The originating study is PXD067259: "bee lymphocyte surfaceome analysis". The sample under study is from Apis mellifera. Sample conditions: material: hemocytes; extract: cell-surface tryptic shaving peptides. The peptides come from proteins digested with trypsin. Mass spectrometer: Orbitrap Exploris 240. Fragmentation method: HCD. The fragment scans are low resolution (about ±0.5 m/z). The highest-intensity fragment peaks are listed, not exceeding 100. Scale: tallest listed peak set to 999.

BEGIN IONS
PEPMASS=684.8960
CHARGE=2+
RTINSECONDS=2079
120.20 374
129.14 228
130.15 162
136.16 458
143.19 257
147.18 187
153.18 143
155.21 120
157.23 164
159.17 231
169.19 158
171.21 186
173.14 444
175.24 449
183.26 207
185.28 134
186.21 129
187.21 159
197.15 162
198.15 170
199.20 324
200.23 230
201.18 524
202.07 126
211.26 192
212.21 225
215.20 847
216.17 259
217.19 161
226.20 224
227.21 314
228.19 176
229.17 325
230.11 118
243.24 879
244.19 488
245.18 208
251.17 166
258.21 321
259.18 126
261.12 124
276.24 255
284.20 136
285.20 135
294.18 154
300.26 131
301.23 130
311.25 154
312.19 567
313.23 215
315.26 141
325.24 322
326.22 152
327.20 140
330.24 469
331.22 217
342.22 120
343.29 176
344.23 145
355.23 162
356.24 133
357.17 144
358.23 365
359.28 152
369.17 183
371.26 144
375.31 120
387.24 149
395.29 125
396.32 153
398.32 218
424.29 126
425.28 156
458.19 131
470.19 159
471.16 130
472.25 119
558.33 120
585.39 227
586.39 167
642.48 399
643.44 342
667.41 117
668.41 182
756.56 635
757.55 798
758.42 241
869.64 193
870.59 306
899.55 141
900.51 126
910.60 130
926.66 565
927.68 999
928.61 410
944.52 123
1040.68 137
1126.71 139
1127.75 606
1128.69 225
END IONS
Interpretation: LESLGINGPLVTR
Est. probability: 0.99
Other candidates: none in contention
Mass error: +0.1 ppm | Matched intensity: 24% | Source protein: Heterogeneous nuclear ribonucleoprotein M isoform X1 (LOC411969, A0A7M7GYP7) | Measured neutral mass: 1367.777 Da | Termini: one end was not made by the enzyme | Order not shown by the fragments: L1-E2, P9-L10
Marked peaks: 157.23 [y1-H2O]; 175.24 [y1]; 215.20 [a2]; 243.24 [b2]; 276.24 [y2]; 312.19 [b3-H2O]; 330.24 [b3]; 375.31 [y3]; 425.28 [b4-H2O]; 585.39 [y5]; 642.48 [y6]; 756.56 [y7]; 869.64 [y8]; 926.66 [y9]; 1126.71 [y11]